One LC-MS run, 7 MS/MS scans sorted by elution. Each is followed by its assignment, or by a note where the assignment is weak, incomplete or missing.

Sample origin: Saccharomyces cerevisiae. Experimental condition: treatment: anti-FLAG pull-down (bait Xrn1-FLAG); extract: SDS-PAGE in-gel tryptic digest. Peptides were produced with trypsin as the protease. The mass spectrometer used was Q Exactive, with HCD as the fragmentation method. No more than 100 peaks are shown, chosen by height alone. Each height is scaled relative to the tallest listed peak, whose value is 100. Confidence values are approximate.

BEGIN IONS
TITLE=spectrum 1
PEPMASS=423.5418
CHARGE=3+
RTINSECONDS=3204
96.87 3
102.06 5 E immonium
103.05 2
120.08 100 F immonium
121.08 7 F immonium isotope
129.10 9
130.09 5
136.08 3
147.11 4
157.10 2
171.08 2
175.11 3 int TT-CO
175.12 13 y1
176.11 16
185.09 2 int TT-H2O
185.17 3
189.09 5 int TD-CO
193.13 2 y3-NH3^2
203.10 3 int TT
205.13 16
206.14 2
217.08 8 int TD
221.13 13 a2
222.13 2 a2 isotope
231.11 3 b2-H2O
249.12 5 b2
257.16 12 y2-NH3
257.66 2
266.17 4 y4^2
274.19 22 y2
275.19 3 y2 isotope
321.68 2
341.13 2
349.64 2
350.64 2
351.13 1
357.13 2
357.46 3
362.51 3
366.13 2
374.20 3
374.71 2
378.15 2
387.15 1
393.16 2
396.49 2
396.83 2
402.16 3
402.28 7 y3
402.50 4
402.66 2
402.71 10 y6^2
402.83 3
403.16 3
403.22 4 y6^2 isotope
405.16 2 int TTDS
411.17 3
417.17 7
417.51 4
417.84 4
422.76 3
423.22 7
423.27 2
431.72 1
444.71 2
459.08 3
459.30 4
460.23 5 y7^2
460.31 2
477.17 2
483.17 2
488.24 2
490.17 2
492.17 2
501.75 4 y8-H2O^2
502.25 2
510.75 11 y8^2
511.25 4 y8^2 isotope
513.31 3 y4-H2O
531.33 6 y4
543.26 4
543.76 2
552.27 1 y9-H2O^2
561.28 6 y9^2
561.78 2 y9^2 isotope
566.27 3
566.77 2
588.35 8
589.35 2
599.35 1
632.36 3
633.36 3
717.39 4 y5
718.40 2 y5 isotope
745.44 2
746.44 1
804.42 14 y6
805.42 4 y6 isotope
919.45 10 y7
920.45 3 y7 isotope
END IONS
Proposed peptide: FTTDSE[+57.0215]EKVR
Probability: 0.70

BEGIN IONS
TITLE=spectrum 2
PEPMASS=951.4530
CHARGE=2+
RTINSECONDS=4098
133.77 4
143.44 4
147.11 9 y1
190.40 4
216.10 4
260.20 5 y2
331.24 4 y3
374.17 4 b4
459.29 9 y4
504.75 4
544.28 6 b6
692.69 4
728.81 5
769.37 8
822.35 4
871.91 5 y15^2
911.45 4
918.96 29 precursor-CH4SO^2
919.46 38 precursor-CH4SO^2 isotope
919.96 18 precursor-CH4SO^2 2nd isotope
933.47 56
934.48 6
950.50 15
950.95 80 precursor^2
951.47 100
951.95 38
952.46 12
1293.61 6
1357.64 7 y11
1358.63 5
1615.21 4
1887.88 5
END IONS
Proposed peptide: SANTGLTDKEM[+15.9949]YDQALK picked at isotope +1
Probability: 0.90

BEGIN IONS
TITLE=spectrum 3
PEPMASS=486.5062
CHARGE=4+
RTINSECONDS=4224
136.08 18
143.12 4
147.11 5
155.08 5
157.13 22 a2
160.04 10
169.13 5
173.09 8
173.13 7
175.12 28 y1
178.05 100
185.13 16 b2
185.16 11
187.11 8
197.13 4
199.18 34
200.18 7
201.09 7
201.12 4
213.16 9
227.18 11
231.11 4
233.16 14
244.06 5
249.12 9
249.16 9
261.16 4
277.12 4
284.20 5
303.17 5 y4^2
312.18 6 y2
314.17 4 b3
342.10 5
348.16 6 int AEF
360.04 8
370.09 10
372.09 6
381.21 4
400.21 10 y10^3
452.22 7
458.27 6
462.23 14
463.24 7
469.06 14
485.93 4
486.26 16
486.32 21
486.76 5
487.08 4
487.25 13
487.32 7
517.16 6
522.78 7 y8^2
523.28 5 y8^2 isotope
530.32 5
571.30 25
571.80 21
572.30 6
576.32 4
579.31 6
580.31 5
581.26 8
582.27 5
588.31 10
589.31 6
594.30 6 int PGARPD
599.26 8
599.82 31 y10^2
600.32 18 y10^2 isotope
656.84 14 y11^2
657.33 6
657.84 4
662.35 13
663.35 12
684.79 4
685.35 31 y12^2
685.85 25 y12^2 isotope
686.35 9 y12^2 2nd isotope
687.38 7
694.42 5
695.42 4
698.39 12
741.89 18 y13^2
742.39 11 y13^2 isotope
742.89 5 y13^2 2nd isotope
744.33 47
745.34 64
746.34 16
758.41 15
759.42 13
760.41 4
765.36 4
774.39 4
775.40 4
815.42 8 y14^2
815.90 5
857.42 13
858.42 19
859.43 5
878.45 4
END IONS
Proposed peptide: IAEFLGNPGARPDVH[+57.0215]HR
Probability: 0.50
Other contenders: IAEFLGNPGARPD[+57.0215]VHHR (0.20)

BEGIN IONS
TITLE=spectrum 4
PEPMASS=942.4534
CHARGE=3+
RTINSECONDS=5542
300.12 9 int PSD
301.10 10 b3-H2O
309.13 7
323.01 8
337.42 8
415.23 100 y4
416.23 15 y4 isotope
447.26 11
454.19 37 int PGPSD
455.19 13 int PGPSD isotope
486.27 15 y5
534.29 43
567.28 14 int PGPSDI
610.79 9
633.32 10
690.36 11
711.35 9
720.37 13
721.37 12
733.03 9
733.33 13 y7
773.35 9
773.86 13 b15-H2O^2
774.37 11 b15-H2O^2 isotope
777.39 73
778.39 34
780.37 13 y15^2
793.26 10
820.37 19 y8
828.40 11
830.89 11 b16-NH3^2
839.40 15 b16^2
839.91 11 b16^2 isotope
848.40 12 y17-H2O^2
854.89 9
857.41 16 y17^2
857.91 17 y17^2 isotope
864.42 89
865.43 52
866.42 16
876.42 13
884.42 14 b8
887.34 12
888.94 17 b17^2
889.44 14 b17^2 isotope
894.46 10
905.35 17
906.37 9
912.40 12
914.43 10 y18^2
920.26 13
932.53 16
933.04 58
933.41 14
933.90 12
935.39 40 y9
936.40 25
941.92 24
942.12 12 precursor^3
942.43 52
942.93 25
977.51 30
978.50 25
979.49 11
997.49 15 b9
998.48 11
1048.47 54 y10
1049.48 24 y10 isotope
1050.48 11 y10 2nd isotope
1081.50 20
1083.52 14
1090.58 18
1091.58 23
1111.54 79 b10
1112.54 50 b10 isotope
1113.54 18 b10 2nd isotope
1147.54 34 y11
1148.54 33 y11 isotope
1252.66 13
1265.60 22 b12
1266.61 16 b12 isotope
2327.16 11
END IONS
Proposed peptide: ASC[+57.0215]FPAHILNPGPSDIVIDSC[+57.0215]SAPGNK picked at isotope +1
Probability: 0.90

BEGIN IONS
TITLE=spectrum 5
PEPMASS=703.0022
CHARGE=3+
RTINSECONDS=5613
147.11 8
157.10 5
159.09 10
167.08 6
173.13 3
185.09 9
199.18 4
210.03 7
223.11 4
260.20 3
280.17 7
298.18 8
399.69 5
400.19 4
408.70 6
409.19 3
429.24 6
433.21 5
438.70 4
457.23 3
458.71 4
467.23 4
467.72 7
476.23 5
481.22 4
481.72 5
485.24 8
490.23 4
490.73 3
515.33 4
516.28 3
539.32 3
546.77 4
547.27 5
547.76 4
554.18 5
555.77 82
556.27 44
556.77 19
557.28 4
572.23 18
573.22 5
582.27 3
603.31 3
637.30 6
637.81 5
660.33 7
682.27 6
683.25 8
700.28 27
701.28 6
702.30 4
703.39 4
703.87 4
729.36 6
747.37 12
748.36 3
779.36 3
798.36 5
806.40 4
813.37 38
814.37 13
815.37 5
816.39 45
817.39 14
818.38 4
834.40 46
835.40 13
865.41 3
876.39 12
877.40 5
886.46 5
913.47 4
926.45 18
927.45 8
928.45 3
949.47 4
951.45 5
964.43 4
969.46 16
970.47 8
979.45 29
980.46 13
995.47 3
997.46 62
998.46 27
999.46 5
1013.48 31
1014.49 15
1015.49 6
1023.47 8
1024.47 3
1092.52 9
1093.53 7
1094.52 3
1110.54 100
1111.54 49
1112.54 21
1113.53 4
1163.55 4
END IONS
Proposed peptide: unassigned

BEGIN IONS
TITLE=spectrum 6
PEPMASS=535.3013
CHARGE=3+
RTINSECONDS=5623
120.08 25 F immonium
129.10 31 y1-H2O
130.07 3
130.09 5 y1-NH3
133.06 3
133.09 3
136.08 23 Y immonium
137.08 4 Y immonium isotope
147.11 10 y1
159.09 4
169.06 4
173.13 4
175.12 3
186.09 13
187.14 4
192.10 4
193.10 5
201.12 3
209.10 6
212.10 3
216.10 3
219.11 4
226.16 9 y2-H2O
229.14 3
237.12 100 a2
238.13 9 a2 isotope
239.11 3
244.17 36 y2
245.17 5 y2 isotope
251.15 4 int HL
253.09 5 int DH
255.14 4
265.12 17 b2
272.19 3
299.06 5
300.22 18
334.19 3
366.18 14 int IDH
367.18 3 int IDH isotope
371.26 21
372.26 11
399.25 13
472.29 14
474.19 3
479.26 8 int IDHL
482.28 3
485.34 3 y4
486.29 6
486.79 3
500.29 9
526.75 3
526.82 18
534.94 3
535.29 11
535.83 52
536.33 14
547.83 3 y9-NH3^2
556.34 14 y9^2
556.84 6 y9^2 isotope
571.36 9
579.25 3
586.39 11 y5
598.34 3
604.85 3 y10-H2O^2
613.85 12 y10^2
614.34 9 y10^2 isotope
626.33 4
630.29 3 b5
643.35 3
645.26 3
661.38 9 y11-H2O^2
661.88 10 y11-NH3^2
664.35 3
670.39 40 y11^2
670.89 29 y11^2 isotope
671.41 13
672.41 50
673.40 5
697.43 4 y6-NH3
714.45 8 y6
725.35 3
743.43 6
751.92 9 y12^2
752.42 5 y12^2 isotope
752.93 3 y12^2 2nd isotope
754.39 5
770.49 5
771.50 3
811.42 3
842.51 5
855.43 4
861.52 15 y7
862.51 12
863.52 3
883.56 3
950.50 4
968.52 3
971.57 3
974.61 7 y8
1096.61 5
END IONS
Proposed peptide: TYIDHLFQTIKPK
Probability: 0.99

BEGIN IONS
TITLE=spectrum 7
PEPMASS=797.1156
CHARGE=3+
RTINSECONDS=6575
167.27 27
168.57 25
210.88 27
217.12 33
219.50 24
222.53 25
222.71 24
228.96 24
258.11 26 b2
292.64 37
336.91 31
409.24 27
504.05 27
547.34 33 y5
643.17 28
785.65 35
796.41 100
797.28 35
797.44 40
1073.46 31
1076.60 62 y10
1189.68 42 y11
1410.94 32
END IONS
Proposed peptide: EQISSLIDSLLLNSTNLSSLLK picked at isotope +1
Probability: 0.60